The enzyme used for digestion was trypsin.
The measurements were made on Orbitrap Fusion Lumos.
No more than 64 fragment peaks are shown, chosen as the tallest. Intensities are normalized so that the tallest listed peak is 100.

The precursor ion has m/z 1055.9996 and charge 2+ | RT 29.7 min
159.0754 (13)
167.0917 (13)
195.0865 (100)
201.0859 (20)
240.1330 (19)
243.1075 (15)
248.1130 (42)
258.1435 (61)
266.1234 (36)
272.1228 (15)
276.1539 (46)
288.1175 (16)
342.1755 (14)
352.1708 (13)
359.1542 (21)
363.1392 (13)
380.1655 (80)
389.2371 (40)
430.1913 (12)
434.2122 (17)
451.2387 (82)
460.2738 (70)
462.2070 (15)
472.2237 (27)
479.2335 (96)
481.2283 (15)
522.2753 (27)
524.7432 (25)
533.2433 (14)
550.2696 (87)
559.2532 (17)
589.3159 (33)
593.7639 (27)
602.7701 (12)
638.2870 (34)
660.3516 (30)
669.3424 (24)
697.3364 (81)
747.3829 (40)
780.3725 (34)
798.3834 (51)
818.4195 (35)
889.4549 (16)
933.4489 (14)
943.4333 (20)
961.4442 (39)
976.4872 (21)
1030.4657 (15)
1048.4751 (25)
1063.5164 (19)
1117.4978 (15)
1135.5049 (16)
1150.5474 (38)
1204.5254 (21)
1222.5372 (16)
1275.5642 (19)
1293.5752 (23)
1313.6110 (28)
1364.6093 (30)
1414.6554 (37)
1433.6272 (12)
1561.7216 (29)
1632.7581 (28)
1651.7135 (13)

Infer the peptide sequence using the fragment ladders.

Precursor: m/z 1055.9996; charge: 2+; neutral mass: 2109.985 Da.

y ions read from the C-terminal end; the starting point is water plus a proton (19.018):
y2 276.1539: +257.1361 = maybe A + W, or E + K, or R + T; order not shown
y3 389.2371: +113.0832 = L/I
y4 460.2738: +71.0367 = A
y5 589.3159: +129.0421 = E
y6 660.3516: +71.0357 = A
y7 747.3829: +87.0313 = S
y8 818.4195: +71.0366 = A
y9 889.4549: +71.0354 = A
y10 976.4872: +87.0323 = S
y11 1063.5164: +87.0292 = S
y12 1150.5474: +87.0310 = S
y13 1313.6110: +163.0636 = Y
y14 1414.6554: +101.0444 = T
y15 1561.7216: +147.0662 = F
y16 1632.7581: +71.0365 = A
Delta (MH+ - last y): 478.23 = a gap (residues unknown)

b ions: N-terminus first, starting mass one proton (1.007):
b2 195.0865: +194.0792 = maybe G + H; order not shown
b3 266.1234: +71.0369 = A
b4 380.1655: +114.0421 = N
b5 479.2335: +99.0680 = V
b6 550.2696: +71.0361 = A
b7 697.3364: +147.0668 = F
b8 798.3834: +101.0470 = T
b9 961.4442: +163.0608 = Y
b10 1048.4751: +87.0309 = S
b11 1135.5049: +87.0298 = S
b12 1222.5372: +87.0323 = S
b13 1293.5752: +71.0380 = A
b14 1364.6093: +71.0341 = A
b(n) 1651.7135: +287.1042 = a gap (residues unknown)

These steps get as far as [194.0792]ANVAFTYSSSAASAEAL[257.1361], leaving the gaps open. Any L could be I.

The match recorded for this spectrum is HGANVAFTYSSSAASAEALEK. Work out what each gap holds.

HG weighs 194.080, for the gap of 194.0792.
EK weighs 257.138, for the gap of 257.1361.
Peptide mass: 2109.997 Da (calculated).

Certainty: 98%
Annotation:
internal-SA 159.0754
a2 167.0917
b2 195.0865
internal-AE 201.0859
internal-GAN 243.1075
b3-H2O 248.1130
y2-H2O 258.1435
b3 266.1234
internal-AEA 272.1228
y2 276.1539
internal-SAE 288.1175
internal-GANV 342.1755
a4 352.1708
internal-ASAE 359.1542
b4-NH3 363.1392
b4 380.1655
y3 389.2371
a5 451.2387
y4 460.2738
b5-NH3 462.2070
b5 479.2335
a6 522.2753
b10(2+) 524.7432
b6-NH3 533.2433
b6 550.2696
b11-H2O(2+) 559.2532
y5 589.3159
b12-H2O(2+) 602.7701
b13-H2O(2+) 638.2870
y6 660.3516
a7 669.3424
b7 697.3364
y7 747.3829
b8-H2O 780.3725
b8 798.3834
y8 818.4195
y9 889.4549
a9 933.4489
b9-H2O 943.4333
b9 961.4442
y10 976.4872
b10-H2O 1030.4657
b10 1048.4751
y11 1063.5164
b11-H2O 1117.4978
b11 1135.5049
y12 1150.5474
b12-H2O 1204.5254
b12 1222.5372
b13-H2O 1275.5642
b13 1293.5752
y13 1313.6110
b14 1364.6093
y14 1414.6554
b15-H2O 1433.6272
y15 1561.7216
y16 1632.7581
b17 1651.7135